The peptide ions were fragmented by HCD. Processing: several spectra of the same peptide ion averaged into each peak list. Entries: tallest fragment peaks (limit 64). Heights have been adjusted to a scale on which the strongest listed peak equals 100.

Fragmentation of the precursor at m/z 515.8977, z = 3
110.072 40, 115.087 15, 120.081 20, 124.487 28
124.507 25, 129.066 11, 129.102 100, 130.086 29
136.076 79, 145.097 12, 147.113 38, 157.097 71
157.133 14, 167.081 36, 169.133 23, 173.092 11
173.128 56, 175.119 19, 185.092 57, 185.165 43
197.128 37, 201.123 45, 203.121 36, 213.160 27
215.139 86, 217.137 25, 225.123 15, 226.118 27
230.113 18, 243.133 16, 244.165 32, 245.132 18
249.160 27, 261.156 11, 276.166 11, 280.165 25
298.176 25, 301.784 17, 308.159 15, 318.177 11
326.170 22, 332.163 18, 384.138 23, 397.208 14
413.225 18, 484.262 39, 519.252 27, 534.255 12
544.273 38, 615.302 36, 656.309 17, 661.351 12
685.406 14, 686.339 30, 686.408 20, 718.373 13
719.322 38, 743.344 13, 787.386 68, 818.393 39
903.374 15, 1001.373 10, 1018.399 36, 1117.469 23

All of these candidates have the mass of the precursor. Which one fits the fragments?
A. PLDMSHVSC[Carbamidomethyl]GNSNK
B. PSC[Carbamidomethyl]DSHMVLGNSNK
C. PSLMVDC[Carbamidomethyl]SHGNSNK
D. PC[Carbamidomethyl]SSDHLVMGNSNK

Select C (PSLMVDC[Carbamidomethyl]SHGNSNK).

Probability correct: 99%
Marked peaks: 147.113 = y1 +K | 261.156 = y2 +N | 519.252 = y5 +GNS | 656.309 = y6 +H | 743.344 = y7 +S | 903.374 = y8 +C[Carbamidomethyl] | 1018.399 = y9 +D | 1117.469 = y10 +V | 185.092 = b2 +PS | 298.176 = b3 +L | 129.102 = y1-H2O | 130.086 = y1-NH3 | 1001.373 = y9-NH3 | 167.081 = b2-H2O | 280.165 = b3-H2O | 157.097 = a2 | 332.163 = int. SLM | 110.072 = Imm-H